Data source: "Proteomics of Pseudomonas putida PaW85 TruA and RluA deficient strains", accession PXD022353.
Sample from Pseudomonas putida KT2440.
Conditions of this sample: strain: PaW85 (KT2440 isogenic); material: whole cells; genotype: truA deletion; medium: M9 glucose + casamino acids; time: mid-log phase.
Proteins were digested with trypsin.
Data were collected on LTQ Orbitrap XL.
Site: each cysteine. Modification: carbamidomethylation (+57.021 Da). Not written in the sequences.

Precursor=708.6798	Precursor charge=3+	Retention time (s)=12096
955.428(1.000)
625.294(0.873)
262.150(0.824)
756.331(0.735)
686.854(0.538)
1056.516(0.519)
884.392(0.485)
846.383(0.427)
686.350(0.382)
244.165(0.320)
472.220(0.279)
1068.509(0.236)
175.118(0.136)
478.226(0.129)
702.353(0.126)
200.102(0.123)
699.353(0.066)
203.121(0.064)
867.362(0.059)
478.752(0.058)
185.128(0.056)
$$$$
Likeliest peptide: LAEQTTSDPLIAQMFTDSR
Certainty: 0.99
Runners-up: n/a
Mods: none | Elemental formula: C90H146N24O33S | Theoretical neutral mass: 2123.0205 Da | Mass error: -1.4 ppm | Bonds covered: 10 of 18 | Source protein: Aerotaxis receptor (PP_2111, Q88L25) | Observed mass: 2123.018 Da
Fragment ions: y1 at 175.118, y2 at 262.150, y4 at 478.226, y5 at 625.294, y6 at 756.331, y7 at 884.392, y8 at 955.428, y9 at 1068.509, b2 at 185.128, b8 at 846.383, b10 at 1056.516, y7-NH3 at 867.362, AQ internal at 200.102